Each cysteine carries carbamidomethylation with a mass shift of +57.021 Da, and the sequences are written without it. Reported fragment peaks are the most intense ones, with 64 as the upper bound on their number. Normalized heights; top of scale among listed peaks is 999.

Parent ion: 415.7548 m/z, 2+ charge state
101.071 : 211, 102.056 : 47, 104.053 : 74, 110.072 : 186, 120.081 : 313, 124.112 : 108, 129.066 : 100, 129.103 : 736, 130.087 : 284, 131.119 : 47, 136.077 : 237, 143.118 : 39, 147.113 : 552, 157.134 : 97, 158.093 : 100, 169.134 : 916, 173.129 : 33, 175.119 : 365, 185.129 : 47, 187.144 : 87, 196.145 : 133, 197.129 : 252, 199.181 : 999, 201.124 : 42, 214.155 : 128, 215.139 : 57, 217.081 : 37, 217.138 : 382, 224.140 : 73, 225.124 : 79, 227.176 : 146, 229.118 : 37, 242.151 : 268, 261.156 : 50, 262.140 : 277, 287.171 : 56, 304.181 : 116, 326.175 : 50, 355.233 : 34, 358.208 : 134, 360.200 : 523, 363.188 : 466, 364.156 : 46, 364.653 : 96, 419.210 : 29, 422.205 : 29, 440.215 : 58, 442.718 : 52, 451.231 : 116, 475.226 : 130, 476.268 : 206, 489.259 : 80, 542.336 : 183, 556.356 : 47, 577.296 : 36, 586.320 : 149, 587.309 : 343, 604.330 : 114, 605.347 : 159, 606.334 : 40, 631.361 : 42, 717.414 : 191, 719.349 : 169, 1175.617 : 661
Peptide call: IIQITDK [99%]
Calculated mass: 829.4909 Da; Precursor error: +5.0 ppm; From protein: DedA family protein (FUT82_05445, A0A0B7GYY3); Order taken from the database: none
Assigned peaks:
m/z 147.113: y1
m/z 262.140: y2
m/z 363.188: y3
m/z 476.268: y4
m/z 604.330: y5
m/z 717.414: y6
m/z 227.176: b2
m/z 355.233: b3
m/z 129.103: y1-H2O
m/z 130.087: y1-NH3
m/z 586.320: y5-H2O
m/z 587.309: y5-NH3
m/z 199.181: a2
m/z 101.071: immonium Q

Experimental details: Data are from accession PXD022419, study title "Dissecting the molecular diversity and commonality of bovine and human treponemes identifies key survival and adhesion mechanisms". Conditions of this sample: material: cell pellet. Peptides were generated by digestion with trypsin. The data come from Q Exactive.